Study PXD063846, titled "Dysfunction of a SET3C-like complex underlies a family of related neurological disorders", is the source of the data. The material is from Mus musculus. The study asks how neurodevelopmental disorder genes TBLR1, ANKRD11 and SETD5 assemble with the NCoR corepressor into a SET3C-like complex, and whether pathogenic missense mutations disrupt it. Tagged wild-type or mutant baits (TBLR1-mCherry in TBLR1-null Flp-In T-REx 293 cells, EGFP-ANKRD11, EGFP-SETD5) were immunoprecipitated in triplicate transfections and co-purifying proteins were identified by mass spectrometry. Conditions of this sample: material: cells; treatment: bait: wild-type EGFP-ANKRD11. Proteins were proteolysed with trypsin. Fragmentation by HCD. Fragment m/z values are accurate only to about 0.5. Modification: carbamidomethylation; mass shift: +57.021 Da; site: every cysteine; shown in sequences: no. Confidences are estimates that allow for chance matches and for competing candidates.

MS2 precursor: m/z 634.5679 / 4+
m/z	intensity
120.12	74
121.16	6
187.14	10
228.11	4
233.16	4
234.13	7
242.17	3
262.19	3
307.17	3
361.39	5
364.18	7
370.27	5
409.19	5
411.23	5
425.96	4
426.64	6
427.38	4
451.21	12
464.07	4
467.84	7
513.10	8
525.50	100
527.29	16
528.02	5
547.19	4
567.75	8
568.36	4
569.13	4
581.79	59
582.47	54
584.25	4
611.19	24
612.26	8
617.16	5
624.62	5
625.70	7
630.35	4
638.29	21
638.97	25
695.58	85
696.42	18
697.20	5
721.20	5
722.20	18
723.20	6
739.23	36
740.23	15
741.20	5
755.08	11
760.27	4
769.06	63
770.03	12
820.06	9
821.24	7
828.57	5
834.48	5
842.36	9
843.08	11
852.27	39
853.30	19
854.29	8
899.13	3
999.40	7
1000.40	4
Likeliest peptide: HDRDIALLDLINFFIQCSGCK
Match confidence: 0.99
Modified residues: only the fixed ones | Theoretical neutral mass: 2534.2410 Da | Precursor error: +0.6 ppm | Share of listed intensity explained: 67% | Bond coverage: 14 of 20 | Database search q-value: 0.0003 | Organism: Mus musculus | Observed mass: 2534.242 Da | Order taken from the database: H1-R3, D4-L7, C20-K21
Peaks accounted for:
120.12	74	imm. F
121.16	6	unknown
187.14	10	unknown
228.11	4	unknown
233.16	4	unknown
234.13	7	unknown
242.17	3	unknown
262.19	3	unknown
307.17	3	y2+
361.39	5	unknown
364.18	7	y3+
370.27	5	unknown
409.19	5	b3+
411.23	5	b7++
425.96	4	unknown
426.64	6	unknown
427.38	4	unknown
451.21	12	y4+
464.07	4	unknown
467.84	7	b8++
513.10	8	unknown
525.50	100	b9++
527.29	16	unknown
528.02	5	unknown
547.19	4	unknown
567.75	8	unknown
568.36	4	unknown
569.13	4	unknown
581.79	59	b10++
582.47	54	unknown
584.25	4	unknown
611.19	24	y5+
612.26	8	y5+ isotope
617.16	5	unknown
624.62	5	unknown
625.70	7	unknown
630.35	4	unknown
638.29	21	b11++
638.97	25	unknown
695.58	85	b12++
696.42	18	unknown
697.20	5	unknown
721.20	5	y6-H2O+
722.20	18	y6-NH3+
723.20	6	y6-NH3+ isotope
739.23	36	y6+
740.23	15	y6+ isotope
741.20	5	unknown
755.08	11	unknown
760.27	4	unknown
769.06	63	b13++
770.03	12	unknown
820.06	9	unknown
821.24	7	unknown
828.57	5	unknown
834.48	5	unknown
842.36	9	b14++
843.08	11	unknown
852.27	39	y7+
853.30	19	y7+ isotope
854.29	8	unknown
899.13	3	b15++
999.40	7	y8+
1000.40	4	y8+ isotope